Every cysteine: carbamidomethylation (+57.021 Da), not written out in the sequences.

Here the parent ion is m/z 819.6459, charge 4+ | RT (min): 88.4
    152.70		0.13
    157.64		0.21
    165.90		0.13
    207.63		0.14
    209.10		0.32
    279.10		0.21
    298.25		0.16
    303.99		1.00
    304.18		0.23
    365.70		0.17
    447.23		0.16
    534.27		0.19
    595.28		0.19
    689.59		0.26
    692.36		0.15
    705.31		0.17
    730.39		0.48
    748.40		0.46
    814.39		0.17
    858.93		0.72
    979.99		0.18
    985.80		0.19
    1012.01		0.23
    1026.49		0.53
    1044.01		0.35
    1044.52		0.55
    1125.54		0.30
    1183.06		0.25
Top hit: HALPDLTYDYGALEPHICAEIM[Oxidation]QLHHSK (0.90)
Calculated monoisotopic mass: 3274.5540 Da | Error: +0.2 ppm | Intensity explained: 69% | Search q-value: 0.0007 | Source protein: Superoxide dismutase (sod2, Q6P980) | Protein's organism: Danio rerio | Residues whose order the peaks leave open: H1-A2, L3-D5, L6-T7, G11-A12, L13-E14, P15-K28
Explained peaks:
y14^2+	858.93
y16^2+ +LE	979.99
y18^2+ +GA	1044.01
y19^2+ +Y	1125.54
y20^2+ +D	1183.06
b2 +HA	209.10
b5 +LPD	534.27
b7 +LT	748.40
b9 +YD	1026.49
b10^2+ +Y	595.28
y18-CH4SO^2+	1012.01
b3-H2O	304.18
b7-H2O	730.39
b7-H2O^2+	365.70
b8-H2O^2+	447.23
int YD	279.10
int PDLTYD	705.31
y18^2+ isotope	1044.52

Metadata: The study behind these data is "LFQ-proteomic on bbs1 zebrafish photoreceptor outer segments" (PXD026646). Sample organism: Danio rerio. Recorded for this sample: material: photoreceptor outer segments (retina); genotype: wild type sibling; time: adult, 5 months; extract: sucrose gradient enriched outer segments. Proteolysis was carried out with trypsin. The mass spectrometer used was Q Exactive HF, with HCD as the fragmentation method.